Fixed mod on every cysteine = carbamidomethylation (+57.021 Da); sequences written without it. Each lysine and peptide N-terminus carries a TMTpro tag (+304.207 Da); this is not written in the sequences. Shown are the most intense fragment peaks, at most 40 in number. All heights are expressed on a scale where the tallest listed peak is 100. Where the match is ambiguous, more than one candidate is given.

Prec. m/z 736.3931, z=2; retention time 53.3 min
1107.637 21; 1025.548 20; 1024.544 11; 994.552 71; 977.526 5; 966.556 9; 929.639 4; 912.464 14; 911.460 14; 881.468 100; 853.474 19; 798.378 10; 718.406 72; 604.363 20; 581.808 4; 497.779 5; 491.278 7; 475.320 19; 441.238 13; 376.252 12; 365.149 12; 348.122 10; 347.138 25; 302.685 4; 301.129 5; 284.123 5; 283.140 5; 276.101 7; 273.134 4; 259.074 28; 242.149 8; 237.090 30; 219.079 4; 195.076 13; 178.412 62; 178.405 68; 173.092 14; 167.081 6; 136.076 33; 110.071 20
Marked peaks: 237.090 = y2, 365.149 = y3, 376.252 = b1, 475.320 = b2, 604.363 = b3, 718.406 = b4, 881.468 = b5, 994.552 = b6, 1107.637 = b7, 173.092 = y2-CH4SO, 219.079 = y2-H2O, 347.138 = y3-H2O, 348.122 = y3-NH3, 977.526 = b6-NH3, 853.474 = a5, 966.556 = a6, 242.149 = IQ internal, 276.101 = QM(ox) internal, 136.076 = Imm-Y
Matches:
1. AVENYLIQM(ox)A, probability 0.99
Theoretical neutral mass: 1470.7713 Da; Backbone bonds with an ion: 8 of 9; Protein's organism: Homo sapiens; Neutral mass: 1470.772 Da; Termini: one end was not made by the enzyme

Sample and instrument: The origin of the sample is Homo sapiens. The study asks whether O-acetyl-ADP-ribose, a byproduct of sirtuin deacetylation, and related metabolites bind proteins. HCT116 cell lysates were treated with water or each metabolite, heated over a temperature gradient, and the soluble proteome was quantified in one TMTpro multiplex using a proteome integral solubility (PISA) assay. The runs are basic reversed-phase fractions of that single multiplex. Conditions of this sample: strain: HCT116; material: cell lysate; extract: soluble fraction after 48-58 °C heat gradient; multiplexed treatments: water control, O-acetyl-ADP-ribose, ADP-ribose, nicotinamide, NAD, AMP (1 mM each). The protease here was trypsin. Run on Orbitrap Fusion Lumos, fragmented with HCD.